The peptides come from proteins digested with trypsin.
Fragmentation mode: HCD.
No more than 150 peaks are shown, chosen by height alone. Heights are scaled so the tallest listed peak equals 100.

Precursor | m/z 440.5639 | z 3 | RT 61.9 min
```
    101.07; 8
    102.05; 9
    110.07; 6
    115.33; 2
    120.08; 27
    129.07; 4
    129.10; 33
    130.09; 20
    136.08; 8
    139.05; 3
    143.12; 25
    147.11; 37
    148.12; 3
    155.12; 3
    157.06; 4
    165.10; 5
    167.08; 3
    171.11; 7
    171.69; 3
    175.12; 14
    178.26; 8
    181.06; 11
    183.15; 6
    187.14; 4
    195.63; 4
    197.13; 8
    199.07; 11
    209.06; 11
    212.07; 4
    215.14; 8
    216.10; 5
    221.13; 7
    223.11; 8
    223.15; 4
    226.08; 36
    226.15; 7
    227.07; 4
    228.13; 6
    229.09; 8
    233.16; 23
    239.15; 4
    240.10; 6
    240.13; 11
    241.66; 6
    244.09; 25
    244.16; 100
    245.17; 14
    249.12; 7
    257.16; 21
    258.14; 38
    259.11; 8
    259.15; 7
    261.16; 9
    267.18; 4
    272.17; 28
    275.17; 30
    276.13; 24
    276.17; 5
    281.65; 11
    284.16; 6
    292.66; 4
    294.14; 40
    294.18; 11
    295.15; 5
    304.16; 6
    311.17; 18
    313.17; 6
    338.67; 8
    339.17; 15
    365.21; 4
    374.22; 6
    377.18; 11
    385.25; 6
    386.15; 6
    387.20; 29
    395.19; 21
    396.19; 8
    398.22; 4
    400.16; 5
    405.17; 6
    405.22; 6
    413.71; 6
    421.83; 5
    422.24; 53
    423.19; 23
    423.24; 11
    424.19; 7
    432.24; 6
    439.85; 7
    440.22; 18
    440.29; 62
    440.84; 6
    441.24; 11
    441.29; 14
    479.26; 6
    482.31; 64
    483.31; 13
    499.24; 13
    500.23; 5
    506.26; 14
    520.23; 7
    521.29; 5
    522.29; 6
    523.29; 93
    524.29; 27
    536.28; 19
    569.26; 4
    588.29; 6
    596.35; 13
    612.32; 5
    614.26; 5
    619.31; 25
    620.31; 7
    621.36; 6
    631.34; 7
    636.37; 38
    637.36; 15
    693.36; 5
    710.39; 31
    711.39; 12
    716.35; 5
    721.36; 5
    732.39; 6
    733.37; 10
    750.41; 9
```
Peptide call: M(+15.99)THIIATGGGAFK [98%]
Modified residues: oxidation on M1; Chemical formula: C58H94N16O17S; Explained intensity: 18%; Bond coverage: 8 of 12; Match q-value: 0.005; Neutral mass: 1318.670 Da; Residues whose order the peaks leave open: M1-H3, A6-T7, G10-A11
Annotated peaks:
imm. H	110.07
imm. F	120.08
y1-H2O	129.10
y1-NH3	130.09
y1	147.11
y1 iso1	148.12
y5²⁺	240.13
y2	294.18
b3	386.15
y4-NH3	405.22
y4	422.24
y4 iso1	423.24
y5	479.26
b4	499.24
y6	536.28
b5	612.32
y7-H2O	619.31
y7-H2O iso1	620.31